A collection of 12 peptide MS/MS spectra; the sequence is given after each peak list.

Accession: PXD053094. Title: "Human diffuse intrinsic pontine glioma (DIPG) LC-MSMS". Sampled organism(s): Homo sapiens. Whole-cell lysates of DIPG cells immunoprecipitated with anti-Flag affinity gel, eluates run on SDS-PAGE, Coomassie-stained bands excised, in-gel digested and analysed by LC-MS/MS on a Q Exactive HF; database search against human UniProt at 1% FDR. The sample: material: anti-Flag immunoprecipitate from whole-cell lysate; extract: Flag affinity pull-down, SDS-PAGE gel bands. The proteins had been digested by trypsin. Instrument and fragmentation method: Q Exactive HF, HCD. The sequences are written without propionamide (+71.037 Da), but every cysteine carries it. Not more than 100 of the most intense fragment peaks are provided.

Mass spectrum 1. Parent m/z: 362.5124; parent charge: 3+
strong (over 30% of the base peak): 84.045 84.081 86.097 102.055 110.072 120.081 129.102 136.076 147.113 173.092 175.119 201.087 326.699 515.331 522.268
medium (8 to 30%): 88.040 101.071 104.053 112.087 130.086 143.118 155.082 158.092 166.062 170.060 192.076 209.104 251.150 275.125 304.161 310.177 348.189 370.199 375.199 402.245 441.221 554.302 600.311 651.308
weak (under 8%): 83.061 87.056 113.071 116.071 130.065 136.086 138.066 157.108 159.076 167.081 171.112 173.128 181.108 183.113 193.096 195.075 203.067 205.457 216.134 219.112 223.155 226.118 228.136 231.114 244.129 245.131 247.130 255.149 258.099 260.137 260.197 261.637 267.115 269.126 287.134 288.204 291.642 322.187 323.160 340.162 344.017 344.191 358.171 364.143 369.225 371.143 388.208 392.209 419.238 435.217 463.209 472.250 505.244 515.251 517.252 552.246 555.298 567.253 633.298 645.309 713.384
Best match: HHLEQMYK - 0.99
PTMs: none | Formula: C48H72N14O13S | Calculated mass: 1084.5124 Da | Bond coverage: 6 of 7 | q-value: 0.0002 | Residues the ladder does not order: none
Fragment ions: 86.097: imm(L/I), 129.102: y1-H2O, 84.081: imm(K-NH3), 110.072: imm(H), 102.055: imm(E), 136.076: imm(Y), 147.113: y1, 84.045: imm(E-H2O), 275.125: b2, 130.086: y1-NH3, 441.221: y3, 370.199: b3-H2O, 101.071: imm(Q), 104.053: imm(M), 310.177: y2, 552.246: y4-NH3, 323.160: b5 2+, 388.208: b3, 517.252: b4, 645.309: b5, 138.066: b2 2+, 247.130: a2

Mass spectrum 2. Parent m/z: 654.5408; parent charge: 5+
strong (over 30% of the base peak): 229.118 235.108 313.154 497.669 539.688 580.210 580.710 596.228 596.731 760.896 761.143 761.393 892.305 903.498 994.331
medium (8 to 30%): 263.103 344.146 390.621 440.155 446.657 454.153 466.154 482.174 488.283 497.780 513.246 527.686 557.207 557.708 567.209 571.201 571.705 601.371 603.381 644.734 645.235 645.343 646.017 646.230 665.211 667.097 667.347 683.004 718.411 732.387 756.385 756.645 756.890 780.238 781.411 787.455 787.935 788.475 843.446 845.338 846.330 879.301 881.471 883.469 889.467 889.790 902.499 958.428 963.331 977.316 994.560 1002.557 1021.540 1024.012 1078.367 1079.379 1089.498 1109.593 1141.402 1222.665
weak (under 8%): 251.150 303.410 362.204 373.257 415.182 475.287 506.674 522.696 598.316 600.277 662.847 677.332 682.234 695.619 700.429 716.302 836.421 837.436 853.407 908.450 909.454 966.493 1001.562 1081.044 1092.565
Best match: DLDFLHSVFQDQHLHTLLDLYDKINTK - 0.99
PTMs: none | Formula: C149H226N38O45 | Calculated mass: 3267.6564 Da | Bond coverage: 13 of 26 | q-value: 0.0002 | Residues the ladder does not order: D1-L2, F4-H6, S7-V8, Q10-L17, N25-K27
Fragment ions: 229.118: b2, 903.498: y15-H2O 2+, 344.146: b3, 881.471: y7, 718.411: y6, 1024.012: b17 2+, 497.780: y8 2+, 603.381: y5, 843.446: y21 3+, 732.387: y18 3+, 1109.593: y9, 683.004: b17 3+, 781.411: y19 3+, 994.560: y8, 1222.665: y10, 909.454: b8-H2O, 475.287: y4, 1092.565: y9-NH3, 362.204: y3

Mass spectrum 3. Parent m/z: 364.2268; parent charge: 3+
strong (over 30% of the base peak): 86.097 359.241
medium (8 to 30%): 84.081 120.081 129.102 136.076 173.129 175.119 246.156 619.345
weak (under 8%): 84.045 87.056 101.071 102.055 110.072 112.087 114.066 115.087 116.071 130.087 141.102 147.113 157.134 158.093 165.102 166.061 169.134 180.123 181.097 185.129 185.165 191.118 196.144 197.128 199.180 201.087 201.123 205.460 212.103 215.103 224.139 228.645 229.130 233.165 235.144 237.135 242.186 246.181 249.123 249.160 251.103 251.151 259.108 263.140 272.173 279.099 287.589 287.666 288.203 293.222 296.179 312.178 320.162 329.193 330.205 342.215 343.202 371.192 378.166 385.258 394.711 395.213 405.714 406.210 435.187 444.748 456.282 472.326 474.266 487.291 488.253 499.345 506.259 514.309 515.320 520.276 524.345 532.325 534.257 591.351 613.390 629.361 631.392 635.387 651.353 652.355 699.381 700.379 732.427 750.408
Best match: LKVDYLIAR - 0.99
PTMs: none | Formula: C51H87N13O13 | Calculated mass: 1089.6546 Da | Bond coverage: 7 of 8 | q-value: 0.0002 | Residues the ladder does not order: L1-K2
Fragment ions: 86.097: imm(L/I), 359.241: y3, 246.156: y2, 175.119: y1, 136.076: imm(Y), 84.081: imm(K-NH3), 619.345: b5, 472.326: y4, 229.130: y2-NH3, 456.282: b4, 378.166: internal-VDY, 158.093: y1-NH3, 506.259: internal-KVDY, 180.123: y3 2+, 242.186: b2, 591.351: a5, 251.103: internal-DY-CO, 732.427: b6, 215.103: internal-VD, 112.087: imm(R-NH3), 157.134: internal-IA-CO, 750.408: y6, 635.387: y5, 185.129: internal-IA, 342.215: y3-NH3, 228.645: b4 2+, 279.099: internal-DY

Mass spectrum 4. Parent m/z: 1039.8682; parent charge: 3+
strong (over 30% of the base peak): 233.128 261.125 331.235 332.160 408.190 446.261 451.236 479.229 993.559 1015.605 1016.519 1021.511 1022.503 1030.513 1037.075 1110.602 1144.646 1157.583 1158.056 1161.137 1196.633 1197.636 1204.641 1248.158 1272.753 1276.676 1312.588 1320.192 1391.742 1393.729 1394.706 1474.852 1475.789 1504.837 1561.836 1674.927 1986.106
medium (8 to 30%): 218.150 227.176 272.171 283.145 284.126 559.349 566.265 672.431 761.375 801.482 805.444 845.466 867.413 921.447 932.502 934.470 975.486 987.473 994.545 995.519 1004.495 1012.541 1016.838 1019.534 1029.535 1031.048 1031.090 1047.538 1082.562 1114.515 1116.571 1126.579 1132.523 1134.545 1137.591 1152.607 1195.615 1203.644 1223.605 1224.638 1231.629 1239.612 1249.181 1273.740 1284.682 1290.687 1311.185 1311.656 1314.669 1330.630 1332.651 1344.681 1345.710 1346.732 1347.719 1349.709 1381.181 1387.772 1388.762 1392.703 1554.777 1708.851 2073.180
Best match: APYFSGSSTFSPTILSSDKETIEIIDLAK - 0.99
PTMs: none | Formula: C141H221N31O48 | Calculated mass: 3116.5805 Da | Bond coverage: 21 of 28 | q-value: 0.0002 | Residues the ladder does not order: A1-Y3, P12-I14, T21-I22, A28-K29
Fragment ions: 1320.192: y25 2+, 1561.836: y14, 332.160: b3, 1393.729: y26 2+, 1674.927: y15, 1276.676: y24 2+, 993.559: y18 2+, 1986.106: y18, 261.125: internal-PY, 1037.075: y19 2+, 1204.641: y22 2+, 233.128: internal-PY-CO, 446.261: y4, 451.236: a4, 331.235: y3, 479.229: b4, 1144.646: y10, 1312.588: b13-H2O, 408.190: internal-PYF, 1248.158: y23 2+, 1110.602: y20 2+, 1272.753: y11, 1161.137: y21 2+, 1015.605: y9, 559.349: y5, 218.150: y2, 1223.605: b23 2+, 801.482: y7, 987.473: b19 2+, 1311.656: y25-NH3 2+, 227.176: internal-IL, 566.265: b5, 1311.185: y25-H2O 2+, 1387.772: y12, 672.431: y6, 1152.607: y21-NH3 2+

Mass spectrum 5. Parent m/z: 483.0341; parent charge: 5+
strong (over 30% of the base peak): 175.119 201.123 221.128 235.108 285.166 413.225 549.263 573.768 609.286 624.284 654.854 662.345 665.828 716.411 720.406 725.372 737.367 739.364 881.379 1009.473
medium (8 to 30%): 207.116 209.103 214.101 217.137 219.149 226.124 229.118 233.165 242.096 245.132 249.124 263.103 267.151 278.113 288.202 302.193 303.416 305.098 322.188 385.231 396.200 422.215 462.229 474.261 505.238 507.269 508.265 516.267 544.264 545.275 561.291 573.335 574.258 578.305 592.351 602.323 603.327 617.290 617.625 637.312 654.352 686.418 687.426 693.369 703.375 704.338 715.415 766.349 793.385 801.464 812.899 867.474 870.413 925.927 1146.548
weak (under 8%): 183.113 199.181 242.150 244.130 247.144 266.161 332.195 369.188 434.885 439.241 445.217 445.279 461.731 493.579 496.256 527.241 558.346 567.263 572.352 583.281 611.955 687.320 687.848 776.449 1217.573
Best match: RQQMQDFFLAHKDEEWFR - 0.99
PTMs: none | Formula: C109H155N31O30S | Calculated mass: 2410.1277 Da | Bond coverage: 16 of 17 | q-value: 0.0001 | Residues the ladder does not order: R1-Q2
Fragment ions: 413.225: b3, 549.263: b13 3+, 739.364: y11 2+, 665.828: y10 2+, 881.379: y6, 1009.473: y7, 609.286: y9 2+, 573.768: y8 2+, 285.166: b2, 175.119: y1, 544.264: b4, 385.231: a3, 508.265: y3, 766.349: y5, 322.188: y2, 516.267: a4, 812.899: y12 2+, 396.200: b3-NH3, 505.238: y7 2+, 207.116: b3 2+, 870.413: y13 2+, 637.312: y4, 925.927: y14-NH3 2+, 527.241: b4-NH3, 332.195: internal-FLA, 1217.573: y9

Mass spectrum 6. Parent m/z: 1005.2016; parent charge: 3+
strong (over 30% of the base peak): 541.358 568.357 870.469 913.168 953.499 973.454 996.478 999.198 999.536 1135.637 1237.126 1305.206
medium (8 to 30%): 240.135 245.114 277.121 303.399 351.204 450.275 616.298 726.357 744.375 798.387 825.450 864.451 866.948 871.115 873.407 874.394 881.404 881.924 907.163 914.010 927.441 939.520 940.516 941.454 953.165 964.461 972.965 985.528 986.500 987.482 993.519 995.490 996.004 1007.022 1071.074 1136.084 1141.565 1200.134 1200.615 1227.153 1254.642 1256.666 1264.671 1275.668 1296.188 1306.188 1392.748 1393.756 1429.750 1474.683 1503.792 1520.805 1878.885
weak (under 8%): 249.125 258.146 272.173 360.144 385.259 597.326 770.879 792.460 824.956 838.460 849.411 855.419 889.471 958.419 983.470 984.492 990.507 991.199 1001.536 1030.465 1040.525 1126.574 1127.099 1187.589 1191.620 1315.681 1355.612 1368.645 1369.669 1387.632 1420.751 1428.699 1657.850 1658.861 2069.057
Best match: FEKPLEEKGEGGEFSVDRPIIDRPIR - 0.90
PTMs: none | Formula: C134H213N37O42 | Calculated mass: 3012.5669 Da | Bond coverage: 11 of 25 | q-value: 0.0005 | Residues the ladder does not order: F1-E2, G9-E10, G11-E13, F14-D17, R18-D22, P24-R26
Fragment ions: 1305.206: y23 2+, 999.536: precursor-NH3 3+, 870.469: y23 3+, 913.168: y24 3+, 999.198: precursor-H2O 3+, 541.358: y4, 1237.126: b22 2+, 568.357: y9 2+, 1306.188: b23-H2O 2+, 1007.022: y18 2+, 1296.188: y23-H2O 2+, 1071.074: y19 2+, 1878.885: b17, 1200.134: y21 2+, 914.010: y16 2+, 1256.666: y22 2+, 277.121: b2, 1040.525: b9-H2O, 597.326: internal-PLEEK, 385.259: y3, 855.419: b7-H2O, 1001.536: b8, 1127.099: y20-NH3 2+, 1191.620: y21-NH3 2+, 1126.574: y20-H2O 2+, 792.460: y13 2+, 984.492: b8-NH3, 1187.589: b10, 249.125: a2

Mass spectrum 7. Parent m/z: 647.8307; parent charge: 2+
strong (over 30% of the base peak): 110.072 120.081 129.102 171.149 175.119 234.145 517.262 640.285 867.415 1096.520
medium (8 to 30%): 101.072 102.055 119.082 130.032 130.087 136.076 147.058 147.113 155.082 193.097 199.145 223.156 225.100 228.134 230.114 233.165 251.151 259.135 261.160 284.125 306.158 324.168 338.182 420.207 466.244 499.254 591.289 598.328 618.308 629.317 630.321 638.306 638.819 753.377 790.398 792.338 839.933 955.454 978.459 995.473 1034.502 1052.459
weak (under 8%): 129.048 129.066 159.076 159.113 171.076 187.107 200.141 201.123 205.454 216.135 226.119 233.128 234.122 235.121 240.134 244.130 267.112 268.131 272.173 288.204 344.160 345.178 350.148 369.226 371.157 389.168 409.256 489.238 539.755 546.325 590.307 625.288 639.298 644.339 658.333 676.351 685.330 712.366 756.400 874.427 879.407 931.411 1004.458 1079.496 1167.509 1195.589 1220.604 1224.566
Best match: VVTQNICQYR - 0.99
PTMs: only the fixed ones | Formula: C55H91N17O17S | Calculated mass: 1293.6500 Da | Bond coverage: 9 of 9 | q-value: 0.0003 | Residues the ladder does not order: none
Fragment ions: 1096.520: y8, 867.415: y6, 640.285: y4, 171.149: a2, 175.119: y1, 199.145: b2, 136.076: imm(Y), 995.473: y7, 753.377: y5, 338.182: y2, 101.072: imm(Q), 466.244: y3, 1079.496: y8-NH3, 1195.589: y9, 539.755: y8-H2O 2+

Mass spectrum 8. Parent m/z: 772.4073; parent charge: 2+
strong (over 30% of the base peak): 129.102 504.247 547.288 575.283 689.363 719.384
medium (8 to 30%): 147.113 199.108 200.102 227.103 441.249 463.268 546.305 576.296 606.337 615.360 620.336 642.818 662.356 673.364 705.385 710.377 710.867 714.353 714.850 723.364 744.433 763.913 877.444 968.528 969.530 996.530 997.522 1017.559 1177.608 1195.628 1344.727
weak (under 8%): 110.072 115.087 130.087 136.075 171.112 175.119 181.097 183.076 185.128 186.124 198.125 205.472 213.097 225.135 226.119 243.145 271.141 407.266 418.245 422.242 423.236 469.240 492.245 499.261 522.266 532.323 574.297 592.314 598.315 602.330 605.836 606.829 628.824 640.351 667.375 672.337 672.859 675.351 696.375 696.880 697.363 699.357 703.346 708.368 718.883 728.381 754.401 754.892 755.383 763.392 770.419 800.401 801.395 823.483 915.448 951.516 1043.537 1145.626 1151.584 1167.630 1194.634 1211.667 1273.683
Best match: AQAQQGHRPYFLK - 0.90
PTMs: none | Formula: C70H106N22O18 | Calculated mass: 1542.8055 Da | Bond coverage: 9 of 12 | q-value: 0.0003 | Residues the ladder does not order: A1-Q2, G6-H7, P9-Y10
Fragment ions: 129.102: y1-H2O, 200.102: b2, 642.818: b11 2+, 1017.559: y8, 1344.727: y11, 673.364: y11 2+ 13C, 877.444: b8, 147.113: y1, 667.375: y5, 699.357: b12 2+, 243.145: a3, 672.859: y11 2+, 1145.626: y9, 628.824: y10-NH3 2+, 763.392: precursor-H2O 2+, 110.072: imm(H), 271.141: b3, 130.087: y1-NH3, 136.075: imm(Y), 183.076: b2-NH3, 728.381: y12-NH3 2+, 1273.683: y10, 823.483: y6, 407.266: y3

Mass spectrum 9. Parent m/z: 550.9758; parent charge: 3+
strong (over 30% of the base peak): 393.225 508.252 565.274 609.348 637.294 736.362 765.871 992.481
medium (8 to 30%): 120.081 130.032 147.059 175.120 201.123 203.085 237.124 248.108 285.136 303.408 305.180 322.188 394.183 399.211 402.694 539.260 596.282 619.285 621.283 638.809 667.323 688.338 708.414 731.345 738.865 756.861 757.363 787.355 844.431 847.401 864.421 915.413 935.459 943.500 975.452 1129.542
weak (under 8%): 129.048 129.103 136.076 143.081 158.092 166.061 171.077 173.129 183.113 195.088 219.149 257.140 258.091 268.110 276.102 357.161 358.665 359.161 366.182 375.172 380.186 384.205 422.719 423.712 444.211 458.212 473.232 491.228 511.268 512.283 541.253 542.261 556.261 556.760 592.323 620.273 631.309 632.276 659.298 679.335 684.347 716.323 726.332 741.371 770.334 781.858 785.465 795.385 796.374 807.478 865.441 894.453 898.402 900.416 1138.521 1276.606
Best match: DGPPHQVLVVPLHSR - 0.90
PTMs: none | Formula: C74H119N23O20 | Calculated mass: 1649.9002 Da | Bond coverage: 7 of 14 | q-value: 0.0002 | Residues the ladder does not order: D1-Q6, P11-L12, H13-S14
Fragment ions: 609.348: y5, 175.120: y1, 943.500: b9, 844.431: b8, 305.180: y5 2+, 731.345: b7, 399.211: y3, 708.414: y6, 158.092: y1-NH3, 632.276: b6, 366.182: b7 2+, 422.719: b8 2+, 592.323: y5-NH3, 807.478: y7

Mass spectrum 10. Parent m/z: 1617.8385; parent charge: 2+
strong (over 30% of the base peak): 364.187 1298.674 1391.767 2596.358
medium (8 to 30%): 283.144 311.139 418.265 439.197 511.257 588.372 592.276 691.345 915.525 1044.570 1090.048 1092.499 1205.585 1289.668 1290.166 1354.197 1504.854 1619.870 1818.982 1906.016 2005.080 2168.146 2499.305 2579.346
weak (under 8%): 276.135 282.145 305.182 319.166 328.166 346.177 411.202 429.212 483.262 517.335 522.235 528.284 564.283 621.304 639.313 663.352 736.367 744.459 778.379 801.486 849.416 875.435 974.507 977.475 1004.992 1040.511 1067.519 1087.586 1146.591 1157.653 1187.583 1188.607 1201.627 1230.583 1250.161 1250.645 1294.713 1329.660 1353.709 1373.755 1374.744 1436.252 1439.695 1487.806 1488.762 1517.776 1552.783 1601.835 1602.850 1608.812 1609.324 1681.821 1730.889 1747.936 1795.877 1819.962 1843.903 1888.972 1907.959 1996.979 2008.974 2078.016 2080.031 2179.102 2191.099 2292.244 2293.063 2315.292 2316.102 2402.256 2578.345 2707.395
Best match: SIYFQPPSFYVSAQDLPHIENGGVAVLTGK - 0.99
PTMs: none | Formula: C150H224N36O44 | Calculated mass: 3233.6397 Da | Bond coverage: 24 of 29 | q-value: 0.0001 | Residues the ladder does not order: S1-I2, S8-F9, G23-V24, T28-K30
Fragment ions: 1298.674: y25 2+, 1391.767: y14, 2596.358: y25, 364.187: b3, 1504.854: y15, 1906.016: y19, 691.345: internal-PPSFYV, 1290.166: y25-NH3 2+, 2499.305: y24, 1044.570: y11, 418.265: y4, 2168.146: y21, 439.197: internal-YFQ, 511.257: b4, 588.372: y6, 2005.080: y20, 311.139: internal-YF, 1354.197: y26-NH3 2+, 1619.870: y16, 1289.668: y25-H2O 2+, 283.144: internal-YF-CO, 915.525: y10, 592.276: internal-PPSFY, 2579.346: y25-NH3, 1818.982: y18, 801.486: y9, 1609.324: precursor-NH3 2+, 1157.653: y12, 517.335: y5, 1294.713: y13, 305.182: y3, 1747.936: y17, 1730.889: y17-NH3, 2402.256: y23, 429.212: internal-PPSF, 483.262: a4, 276.135: internal-FQ, 736.367: b6, 639.313: b5, 1374.744: y14-NH3, 1353.709: y26-H2O 2+, 1067.519: b9, 2578.345: y25-H2O, 2191.099: b19, 1230.583: b10, 1843.903: b16, 282.145: internal-PPS, 1602.850: y16-NH3, 621.304: b5-H2O, 2078.016: b18, 1373.755: y14-H2O, 1487.806: y15-NH3, 1329.660: b11, 1608.812: precursor-H2O 2+, 1517.776: y28 2+, 1888.972: y19-NH3, 2707.395: y26-NH3, 346.177: b3-H2O, 744.459: y8, 1250.161: y24 2+, 1201.627: y23 2+, 1436.252: y27 2+

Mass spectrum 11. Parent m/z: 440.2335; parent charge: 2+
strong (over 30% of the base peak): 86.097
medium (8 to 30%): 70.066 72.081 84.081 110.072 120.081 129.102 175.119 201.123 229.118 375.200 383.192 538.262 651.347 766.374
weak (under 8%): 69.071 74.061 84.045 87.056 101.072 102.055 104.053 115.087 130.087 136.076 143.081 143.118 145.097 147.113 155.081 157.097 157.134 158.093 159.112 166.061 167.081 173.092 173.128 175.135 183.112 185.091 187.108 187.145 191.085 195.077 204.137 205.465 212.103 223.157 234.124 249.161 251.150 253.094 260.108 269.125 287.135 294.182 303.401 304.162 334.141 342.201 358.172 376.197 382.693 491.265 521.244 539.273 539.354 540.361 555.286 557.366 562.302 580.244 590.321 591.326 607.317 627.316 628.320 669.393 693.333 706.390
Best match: IDIYAER - 0.99
PTMs: none | Formula: C39H62N10O13 | Calculated mass: 878.4498 Da | Bond coverage: 6 of 6 | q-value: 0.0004 | Residues the ladder does not order: none
Fragment ions: 86.097: imm(L/I), 538.262: y4, 651.347: y5, 766.374: y6, 229.118: b2, 175.119: y1, 375.200: y3, 201.123: a2, 136.076: imm(Y), 84.045: imm(E-H2O), 358.172: y3-NH3, 304.162: y2, 102.055: imm(E), 158.093: y1-NH3, 287.135: y2-NH3, 342.201: b3

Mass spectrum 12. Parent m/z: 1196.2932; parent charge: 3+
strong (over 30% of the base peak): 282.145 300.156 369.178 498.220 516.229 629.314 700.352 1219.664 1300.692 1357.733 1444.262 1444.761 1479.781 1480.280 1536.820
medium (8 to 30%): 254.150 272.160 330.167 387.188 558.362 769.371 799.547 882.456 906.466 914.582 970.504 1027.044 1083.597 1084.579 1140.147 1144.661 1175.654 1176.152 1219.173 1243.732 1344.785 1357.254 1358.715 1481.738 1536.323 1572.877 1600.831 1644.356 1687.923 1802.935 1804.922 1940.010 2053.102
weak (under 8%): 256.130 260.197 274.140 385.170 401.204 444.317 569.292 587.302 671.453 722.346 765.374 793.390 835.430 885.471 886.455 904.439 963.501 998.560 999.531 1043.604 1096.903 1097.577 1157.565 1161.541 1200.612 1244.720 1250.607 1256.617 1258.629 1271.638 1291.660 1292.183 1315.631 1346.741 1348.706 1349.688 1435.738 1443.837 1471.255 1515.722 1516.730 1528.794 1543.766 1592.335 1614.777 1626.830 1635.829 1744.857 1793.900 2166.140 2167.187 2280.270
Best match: (ac)-ASVSELACIYSALILHDDEVTVTEDKINALIK - 0.99
PTMs: acetylation on the N-terminus | Formula: C158H260N38O54S | Calculated mass: 3585.8488 Da | Bond coverage: 27 of 31 | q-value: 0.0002 | Residues the ladder does not order: A1-V3, A29-L30, I31-K32
Fragment ions: 498.220: b5-H2O, 1444.761: y25 2+ 13C, 1480.280: y26 2+ 13C, 629.314: b6, 300.156: b3, 282.145: b3-H2O, 1444.262: y25 2+, 516.229: b5, 369.178: b4-H2O, 1536.820: y27 2+ 13C, 1479.781: y26 2+, 1300.692: y23 2+, 700.352: b7, 1219.664: y22 2+ 13C, 1144.661: y10, 1940.010: y17, 387.188: b4, 1644.356: y29 2+, 1344.785: y12, 1357.254: y24 2+, 1219.173: y22 2+, 2053.102: y18, 1802.935: y16, 1536.323: y27 2+, 799.547: y7, 1176.152: y21 2+ 13C, 970.504: y17 2+, 558.362: y5, 1027.044: y18 2+, 272.160: a3, 1687.923: y15, 1083.597: y19 2+, 1572.877: y14, 1140.147: y20 2+, 1243.732: y11, 1600.831: y28 2+, 1175.654: y21 2+, 330.167: internal-SEL, 914.582: y8, 401.204: internal-SELA, 256.130: internal-SVS-H2O, 671.453: y6, 1471.255: y26-NH3 2+, 1435.738: y25-NH3 2+, 1443.837: y13, 1292.183: y23-NH3 2+, 1592.335: y28-NH3 2+, 1043.604: y9, 1635.829: y29-NH3 2+, 2166.140: y19, 444.317: y4, 260.197: y2, 274.140: internal-SVS, 1348.706: y24-NH3 2+